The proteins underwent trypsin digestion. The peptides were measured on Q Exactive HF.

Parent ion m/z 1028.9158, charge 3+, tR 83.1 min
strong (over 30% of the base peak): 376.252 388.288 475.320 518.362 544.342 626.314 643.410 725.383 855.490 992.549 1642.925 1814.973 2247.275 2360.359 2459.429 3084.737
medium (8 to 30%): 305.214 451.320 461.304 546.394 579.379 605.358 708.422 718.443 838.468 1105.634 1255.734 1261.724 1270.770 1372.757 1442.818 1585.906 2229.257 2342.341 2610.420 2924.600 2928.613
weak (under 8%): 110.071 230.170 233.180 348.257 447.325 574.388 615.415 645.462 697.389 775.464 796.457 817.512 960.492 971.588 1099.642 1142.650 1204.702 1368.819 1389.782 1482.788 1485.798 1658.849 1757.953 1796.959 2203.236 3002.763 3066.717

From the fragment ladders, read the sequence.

Neutral precursor mass: 3083.726 Da, from m/z 1028.9158 at charge 3+.

Stepping through the y ions from the C-terminus, beginning from water plus a proton (19.018):
y1 451.320: +432.302 = K(+304.21)
y2 579.379: +128.059 = Q
y3 708.422: +129.043 = E
y4 855.490: +147.068 = F
y5 992.549: +137.059 = H
y6 1105.634: +113.085 = L/I
y7 1204.702: +99.068 = V
y8 1261.724: +57.022 = G
y9 1389.782: +128.058 = Q
y11 1585.906: +196.124 = a gap that may be P + V (this step gives no order)
y12 1642.925: +57.019 = G
y13 1757.953: +115.028 = D
y14 1814.973: +57.020 = G
y15 2247.275: +432.302 = K(+304.21)
y16 2360.359: +113.084 = L/I
y17 2459.429: +99.070 = V
y18 2610.420: +150.991 = C(+47.98)
What remains between the final y ion and the whole peptide (MH+)? 474.31 = a gap that may be A + V, or G + L/I, after taking off the terminal +304.21 (this step gives no order)

b series read N-terminus first; origin at a proton (1.007):
b1 376.252: +375.245 = A with the terminal +304.21
b2 475.320: +99.068 = V
b3 626.314: +150.994 = C(+47.98)
b4 725.383: +99.069 = V
b5 838.468: +113.085 = L/I
b6 1270.770: +432.302 = K(+304.21)
b8 1442.818: +172.048 = a gap that may be D + G (this step gives no order)

Reading, N- to C-terminus: [+304.2071]-AVC[+47.9847]VLK[+304.2071]GDG<196.124>QGVLHFEQK[+304.2071] (unresolved stretches are given as masses). Leu and Ile weigh the same, so both are written L.

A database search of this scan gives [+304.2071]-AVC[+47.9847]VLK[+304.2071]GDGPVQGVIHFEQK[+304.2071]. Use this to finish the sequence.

196.124: PV, 196.121 by calculation
The whole peptide comes to 3083.726 Da, against 3083.726 measured.

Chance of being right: 90%
Ion assignments:
451.320	y1
579.379	y2
708.422	y3
855.490	y4
992.549	y5
1105.634	y6
1204.702	y7
1261.724	y8
1389.782	y9
1585.906	y11
1642.925	y12
1757.953	y13
1814.973	y14
2247.275	y15
2360.359	y16
2459.429	y17
2610.420	y18
376.252	b1
475.320	b2
626.314	b3
725.383	b4
838.468	b5
1270.770	b6
1442.818	b8
1372.757	y9-NH3
1796.959	y14-H2O
2229.257	y15-H2O
2342.341	y16-H2O
348.257	a1
447.325	a2
697.389	a4
3084.737	precursor
546.394	internal LK[+304.2071]
605.358	internal K[+304.2071]GD
645.462	internal VLK[+304.2071]
718.443	internal LK[+304.2071]GD
796.457	internal C[+47.9847]VLK[+304.2071]
110.071	immonium H
305.214	intact tag